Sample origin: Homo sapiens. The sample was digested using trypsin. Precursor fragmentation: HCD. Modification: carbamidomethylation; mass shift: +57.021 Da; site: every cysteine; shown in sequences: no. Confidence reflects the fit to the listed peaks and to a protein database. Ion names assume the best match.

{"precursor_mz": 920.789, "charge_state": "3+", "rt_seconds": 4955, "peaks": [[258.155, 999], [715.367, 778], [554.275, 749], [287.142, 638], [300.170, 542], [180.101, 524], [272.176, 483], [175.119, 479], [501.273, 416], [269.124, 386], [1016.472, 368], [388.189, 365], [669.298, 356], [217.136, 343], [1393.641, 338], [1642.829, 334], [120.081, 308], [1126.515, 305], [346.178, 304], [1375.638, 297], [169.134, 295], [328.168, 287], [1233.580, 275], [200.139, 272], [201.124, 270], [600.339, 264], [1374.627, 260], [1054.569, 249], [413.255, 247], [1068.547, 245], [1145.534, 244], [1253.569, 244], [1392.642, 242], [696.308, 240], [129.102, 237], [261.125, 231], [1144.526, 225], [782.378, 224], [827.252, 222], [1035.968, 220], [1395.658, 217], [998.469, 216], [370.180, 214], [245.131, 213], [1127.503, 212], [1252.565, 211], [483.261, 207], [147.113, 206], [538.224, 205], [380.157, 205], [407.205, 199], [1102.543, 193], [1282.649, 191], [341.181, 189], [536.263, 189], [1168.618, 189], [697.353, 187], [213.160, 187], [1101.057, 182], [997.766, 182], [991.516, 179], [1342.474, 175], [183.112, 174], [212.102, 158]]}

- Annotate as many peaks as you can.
  175.119 (y1+), 407.205 (y3+), 554.275 (y4+), 669.298 (y5+), 782.378 (y6+), 1016.472 (y8+), 1144.526 (y9+), 1392.642 (y11+), 287.142 (b2+), 388.189 (b3+), 501.273 (b4+), 600.339 (b5+), 715.367 (b6+), 258.155 (y2-H2O+), 536.263 (y4-H2O+), 269.124 (y4-NH3++), 998.469 (y8-H2O+), 1126.515 (y9-H2O+), 1127.503 (y9-NH3+), 1374.627 (y11-H2O+), 1375.638 (y11-NH3+), 370.180 (b3-H2O+), 483.261 (b4-H2O+), 697.353 (b6-H2O+), 1252.565 (b12-NH3+), 183.112 (int TV-H2O), 201.124 (int TV), 212.102 (int PN), 213.160 (int LV), 328.168 (int MTL-H2O), 346.178 (int MTL), 120.081 (immonium F), 1145.534 (y9+ isotope), 1253.569 (b12-NH3+ isotope), 1393.641 (y11+ isotope)

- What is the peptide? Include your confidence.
  [Acetyl]-IMTLVDPNGQGTVTFQSFIDFMTR (confidence 0.99)

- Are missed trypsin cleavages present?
  It has none.

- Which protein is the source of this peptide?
  Alpha-actinin-2 (ACTN2, P35609), residues 797 to 820.

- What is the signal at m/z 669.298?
  The peak at m/z 669.298 comes from y5+, that is, the last 5 residues (DFMTR), charge 1+.

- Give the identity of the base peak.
  Peak m/z 258.155 -> y2-H2O+: the last 2 residues (TR), charge 1+ after loss of water.